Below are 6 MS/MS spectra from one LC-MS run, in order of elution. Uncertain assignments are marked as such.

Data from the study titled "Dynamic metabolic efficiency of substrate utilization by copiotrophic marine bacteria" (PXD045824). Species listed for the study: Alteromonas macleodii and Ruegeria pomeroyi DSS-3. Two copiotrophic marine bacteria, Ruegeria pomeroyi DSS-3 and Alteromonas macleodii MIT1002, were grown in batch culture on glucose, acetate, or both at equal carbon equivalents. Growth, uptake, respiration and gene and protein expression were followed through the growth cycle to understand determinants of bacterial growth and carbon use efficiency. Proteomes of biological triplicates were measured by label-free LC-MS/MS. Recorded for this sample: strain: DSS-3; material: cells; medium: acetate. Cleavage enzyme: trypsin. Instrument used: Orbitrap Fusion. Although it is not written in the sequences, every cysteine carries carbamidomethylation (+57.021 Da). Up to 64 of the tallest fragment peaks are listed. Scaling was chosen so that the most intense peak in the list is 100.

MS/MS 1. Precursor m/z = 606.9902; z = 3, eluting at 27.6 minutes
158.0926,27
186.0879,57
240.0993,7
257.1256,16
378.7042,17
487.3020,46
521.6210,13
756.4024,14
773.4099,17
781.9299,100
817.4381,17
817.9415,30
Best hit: NAAPGERPAAKPGDKPSR, 60%
Annotation: y4 (487.3020) | y7 (756.4024) | y7^2 (378.7042) | y15^2 (781.9299) | y15^3 (521.6210) | y16^2 (817.4381) | b2 (186.0879) | b3 (257.1256) | y15-NH3^2 (773.4099) | b3-NH3 (240.0993) | a2 (158.0926) | y16^2 13C (817.9415)

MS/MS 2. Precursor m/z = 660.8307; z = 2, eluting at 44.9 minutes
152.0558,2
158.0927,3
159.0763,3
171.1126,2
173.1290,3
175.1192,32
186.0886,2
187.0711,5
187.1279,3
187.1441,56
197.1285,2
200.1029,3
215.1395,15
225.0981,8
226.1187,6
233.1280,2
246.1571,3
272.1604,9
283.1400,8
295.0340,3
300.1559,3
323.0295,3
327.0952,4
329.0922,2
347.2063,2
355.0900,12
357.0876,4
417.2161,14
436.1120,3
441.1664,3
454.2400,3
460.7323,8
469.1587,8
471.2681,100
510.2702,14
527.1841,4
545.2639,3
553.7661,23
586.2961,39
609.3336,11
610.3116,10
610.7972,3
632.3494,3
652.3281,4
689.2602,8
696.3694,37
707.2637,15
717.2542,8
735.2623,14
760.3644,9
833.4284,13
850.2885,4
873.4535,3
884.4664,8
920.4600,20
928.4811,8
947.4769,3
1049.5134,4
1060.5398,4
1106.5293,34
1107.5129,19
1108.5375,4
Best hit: TLGESHSVYATR, 99%
Annotation: y1 (175.1192) | y3 (347.2063) | y4 (510.2702) | y5 (609.3336) | y6 (696.3694) | y7 (833.4284) | y7^2 (417.2161) | y8 (920.4600) | y8^2 (460.7323) | y9 (1049.5134) | y10 (1106.5293) | y10^2 (553.7661) | y11^2 (610.3116) | b2 (215.1395) | b3 (272.1604) | y1-NH3 (158.0927) | b2-H2O (197.1285) | a2 (187.1441) | p-NH3^2 (652.3281) | int. GE-CO (159.0763) | int. LG (171.1126) | int. GE (187.0711) | int. SH (225.0981) | int. LGE (300.1559)

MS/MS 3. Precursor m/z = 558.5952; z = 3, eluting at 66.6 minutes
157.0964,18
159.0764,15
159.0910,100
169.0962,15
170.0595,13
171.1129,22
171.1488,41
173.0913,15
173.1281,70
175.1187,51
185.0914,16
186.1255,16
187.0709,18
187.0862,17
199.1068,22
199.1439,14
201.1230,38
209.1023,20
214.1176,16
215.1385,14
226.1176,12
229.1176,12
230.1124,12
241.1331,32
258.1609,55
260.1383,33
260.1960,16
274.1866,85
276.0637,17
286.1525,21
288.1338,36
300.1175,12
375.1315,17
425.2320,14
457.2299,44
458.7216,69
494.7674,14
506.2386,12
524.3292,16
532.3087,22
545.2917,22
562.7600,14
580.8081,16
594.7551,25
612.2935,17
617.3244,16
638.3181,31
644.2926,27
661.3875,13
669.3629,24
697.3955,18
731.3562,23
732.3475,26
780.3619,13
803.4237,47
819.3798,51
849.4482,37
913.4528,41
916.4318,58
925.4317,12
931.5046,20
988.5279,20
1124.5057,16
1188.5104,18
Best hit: VTWVCDPM[Oxidation]HGNTIK, 99%
Annotation: y2 (260.1960) | y5 (532.3087) | y6 (669.3629) | y8 (913.4528) | y8^2 (457.2299) | y10 (1188.5104) | y10^2 (594.7551) | y11^2 (644.2926) | b2 (201.1230) | y8-CH4SO^2 (425.2320) | y10-CH4SO (1124.5057) | y10-CH4SO^2 (562.7600) | y11-CH4SO^2 (612.2935) | a2 (173.1281) | int. VCD (375.1315) | imm. W (159.0910)
Apparently also in the isolation window: VVPSDLDDVR (2+, m/z 557.79): y1 (175.1187) | b2 (199.1439) | y2 (274.1866) | y5 (617.3244) | y6 (732.3475) | y7 (819.3798) | y8 (916.4318)

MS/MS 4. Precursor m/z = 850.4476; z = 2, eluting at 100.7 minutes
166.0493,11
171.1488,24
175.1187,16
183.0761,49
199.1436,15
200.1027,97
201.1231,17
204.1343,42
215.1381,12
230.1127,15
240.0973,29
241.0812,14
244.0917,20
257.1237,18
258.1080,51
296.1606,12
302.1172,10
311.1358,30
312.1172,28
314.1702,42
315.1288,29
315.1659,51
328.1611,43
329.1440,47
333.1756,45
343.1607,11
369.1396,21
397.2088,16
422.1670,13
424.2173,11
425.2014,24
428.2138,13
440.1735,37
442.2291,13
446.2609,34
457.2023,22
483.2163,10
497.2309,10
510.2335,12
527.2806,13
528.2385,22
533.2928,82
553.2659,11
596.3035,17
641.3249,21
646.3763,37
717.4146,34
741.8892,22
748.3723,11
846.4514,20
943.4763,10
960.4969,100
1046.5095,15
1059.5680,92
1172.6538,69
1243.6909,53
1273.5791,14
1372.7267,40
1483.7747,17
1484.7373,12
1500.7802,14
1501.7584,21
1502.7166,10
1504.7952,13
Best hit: AQQEALVNEALSIEGK, 99%
Annotation: y2 (204.1343) | y3 (333.1756) | y4 (446.2609) | y5 (533.2928) | y6 (646.3763) | y7 (717.4146) | y8 (846.4514) | y9 (960.4969) | y10 (1059.5680) | y11 (1172.6538) | y12 (1243.6909) | y13 (1372.7267) | y14 (1500.7802) | b2 (200.1027) | b3 (328.1611) | b4 (457.2023) | b5 (528.2385) | b6 (641.3249) | y3-H2O (315.1659) | y9-NH3 (943.4763) | y14-NH3 (1483.7747) | y14-H2O^2 (741.8892) | b2-NH3 (183.0761) | b3-NH3 (311.1358) | b4-NH3 (440.1735) | b5-H2O (510.2335) | int. LS (201.1231) | int. QE-CO (230.1127) | int. QE-H2O (240.0973) | int. NE (244.0917) | int. QQ (257.1237) | int. QE (258.1080) | int. EAL-H2O (296.1606) | int. EAL (314.1702) | int. NEA (315.1288) | int. QEA (329.1440) | int. VNE (343.1607) | int. NEAL (428.2138) | int. QEAL (442.2291)

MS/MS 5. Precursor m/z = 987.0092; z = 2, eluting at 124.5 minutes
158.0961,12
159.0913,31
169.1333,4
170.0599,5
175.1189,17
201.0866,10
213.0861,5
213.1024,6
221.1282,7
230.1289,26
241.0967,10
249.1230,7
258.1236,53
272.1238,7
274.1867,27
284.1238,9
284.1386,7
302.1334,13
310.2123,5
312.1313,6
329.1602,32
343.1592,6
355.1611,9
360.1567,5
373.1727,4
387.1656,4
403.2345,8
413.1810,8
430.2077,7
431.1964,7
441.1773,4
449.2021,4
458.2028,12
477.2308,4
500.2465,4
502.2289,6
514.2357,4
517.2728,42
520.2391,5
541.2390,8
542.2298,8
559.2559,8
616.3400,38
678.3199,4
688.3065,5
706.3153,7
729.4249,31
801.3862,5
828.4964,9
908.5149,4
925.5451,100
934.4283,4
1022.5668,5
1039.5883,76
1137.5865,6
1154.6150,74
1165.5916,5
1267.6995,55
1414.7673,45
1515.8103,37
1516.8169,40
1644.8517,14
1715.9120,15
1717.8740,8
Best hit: WAAETFLDNPVLVNEVR, 99%
Annotation: y1 (175.1189) | y2 (274.1867) | y4 (517.2728) | y5 (616.3400) | y6 (729.4249) | y7 (828.4964) | y8 (925.5451) | y9 (1039.5883) | y10 (1154.6150) | y11 (1267.6995) | y12 (1414.7673) | y13 (1515.8103) | y14 (1644.8517) | b2 (258.1236) | b3 (329.1602) | b4 (458.2028) | b5 (559.2559) | b6 (706.3153) | b8 (934.4283) | y4-NH3 (500.2465) | y8-NH3 (908.5149) | y9-NH3 (1022.5668) | y10-NH3 (1137.5865) | b5-H2O (541.2390) | b6-H2O (688.3065) | b7-H2O (801.3862) | a2 (230.1289) | a4 (430.2077) | a6 (678.3199) | int. AE (201.0866) | int. TF-CO (221.1282) | int. TF (249.1230) | int. AAE (272.1238) | int. AET-H2O (284.1238) | int. AET (302.1334) | int. PVL (310.2123) | int. LDN (343.1592) | int. AAET (373.1727) | int. AETF (449.2021) | int. TFLD (477.2308) | imm. W (159.0913) | y13 13C (1516.8169)

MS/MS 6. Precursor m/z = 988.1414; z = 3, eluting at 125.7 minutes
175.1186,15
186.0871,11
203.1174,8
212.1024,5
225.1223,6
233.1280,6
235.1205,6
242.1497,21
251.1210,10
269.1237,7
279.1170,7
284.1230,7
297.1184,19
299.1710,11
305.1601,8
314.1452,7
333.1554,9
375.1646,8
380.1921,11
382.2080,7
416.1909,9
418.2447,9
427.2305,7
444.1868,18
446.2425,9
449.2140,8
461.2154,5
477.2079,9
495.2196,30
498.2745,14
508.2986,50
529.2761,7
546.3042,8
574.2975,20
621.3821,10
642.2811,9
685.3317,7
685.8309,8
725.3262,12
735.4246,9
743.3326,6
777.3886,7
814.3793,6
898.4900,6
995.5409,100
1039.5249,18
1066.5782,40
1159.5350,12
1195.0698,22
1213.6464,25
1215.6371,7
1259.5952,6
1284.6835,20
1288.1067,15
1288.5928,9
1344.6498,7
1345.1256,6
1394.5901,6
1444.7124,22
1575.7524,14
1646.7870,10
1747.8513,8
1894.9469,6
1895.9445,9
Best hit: LQGGAFPGGPADFTAMCAFAPYNLPHVR, 99%
Annotation: y1 (175.1186) | y4 (508.2986) | y5 (621.3821) | y6 (735.4246) | y7 (898.4900) | y8 (995.5409) | y8^2 (498.2745) | y9 (1066.5782) | y10 (1213.6464) | y11 (1284.6835) | y12 (1444.7124) | y13 (1575.7524) | y14 (1646.7870) | y15 (1747.8513) | y22^2 (1195.0698) | b2 (242.1497) | b3 (299.1710) | b5 (427.2305) | b6 (574.2975) | b26^2 (1345.1256) | y23-H2O^2 (1259.5952) | b2-NH3 (225.1223) | a6 (546.3042) | int. QG (186.0871) | int. PGG (212.1024) | int. PH (235.1205) | int. PAD (284.1230) | int. QGGA (314.1452) | int. GGAF (333.1554) | int. PYN (375.1646) | int. PGGPA (380.1921) | int. PGGPAD (495.2196)